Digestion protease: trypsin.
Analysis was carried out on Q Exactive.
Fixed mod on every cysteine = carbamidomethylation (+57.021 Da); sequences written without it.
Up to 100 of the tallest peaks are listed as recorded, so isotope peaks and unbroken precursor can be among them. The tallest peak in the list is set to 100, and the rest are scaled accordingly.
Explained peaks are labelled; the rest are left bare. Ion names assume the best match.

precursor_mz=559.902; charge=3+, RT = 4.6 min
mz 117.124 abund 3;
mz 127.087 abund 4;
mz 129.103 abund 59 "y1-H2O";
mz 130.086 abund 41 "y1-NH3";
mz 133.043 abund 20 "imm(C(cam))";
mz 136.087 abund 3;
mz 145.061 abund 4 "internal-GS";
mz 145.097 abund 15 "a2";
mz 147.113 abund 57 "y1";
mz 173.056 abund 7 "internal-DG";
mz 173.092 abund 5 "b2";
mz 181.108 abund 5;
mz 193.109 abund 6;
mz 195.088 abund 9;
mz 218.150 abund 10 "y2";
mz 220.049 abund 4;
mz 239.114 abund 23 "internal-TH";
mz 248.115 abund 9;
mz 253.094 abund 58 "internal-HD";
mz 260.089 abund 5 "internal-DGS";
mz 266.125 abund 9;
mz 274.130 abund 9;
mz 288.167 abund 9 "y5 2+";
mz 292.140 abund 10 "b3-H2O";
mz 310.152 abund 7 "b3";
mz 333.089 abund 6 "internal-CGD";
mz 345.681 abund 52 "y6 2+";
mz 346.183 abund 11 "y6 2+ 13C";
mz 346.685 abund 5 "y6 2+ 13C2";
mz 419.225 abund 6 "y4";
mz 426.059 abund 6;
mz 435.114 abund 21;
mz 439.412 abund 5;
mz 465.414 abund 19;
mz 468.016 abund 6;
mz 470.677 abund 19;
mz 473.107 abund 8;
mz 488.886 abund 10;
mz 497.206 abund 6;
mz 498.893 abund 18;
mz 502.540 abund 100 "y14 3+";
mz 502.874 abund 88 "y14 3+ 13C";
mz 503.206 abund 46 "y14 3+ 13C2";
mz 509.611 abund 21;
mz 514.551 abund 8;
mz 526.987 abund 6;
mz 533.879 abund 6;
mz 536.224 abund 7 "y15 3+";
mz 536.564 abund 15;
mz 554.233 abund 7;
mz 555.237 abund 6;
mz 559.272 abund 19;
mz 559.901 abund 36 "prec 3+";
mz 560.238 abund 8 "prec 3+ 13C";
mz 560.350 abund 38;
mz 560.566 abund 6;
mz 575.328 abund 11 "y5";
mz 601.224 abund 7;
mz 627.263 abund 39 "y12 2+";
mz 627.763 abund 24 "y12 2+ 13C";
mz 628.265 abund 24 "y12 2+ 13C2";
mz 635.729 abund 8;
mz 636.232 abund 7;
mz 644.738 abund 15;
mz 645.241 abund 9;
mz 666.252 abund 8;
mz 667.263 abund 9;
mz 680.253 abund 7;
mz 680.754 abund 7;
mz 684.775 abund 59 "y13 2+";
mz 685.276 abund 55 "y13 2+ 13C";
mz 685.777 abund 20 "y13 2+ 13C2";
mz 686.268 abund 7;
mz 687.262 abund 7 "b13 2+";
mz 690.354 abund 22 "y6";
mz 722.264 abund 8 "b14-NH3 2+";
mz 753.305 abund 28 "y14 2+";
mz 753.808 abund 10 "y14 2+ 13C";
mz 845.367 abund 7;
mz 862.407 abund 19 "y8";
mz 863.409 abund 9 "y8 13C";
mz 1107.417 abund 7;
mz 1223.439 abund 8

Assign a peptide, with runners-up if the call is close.
ATHDGSSCGDDRNSAK, high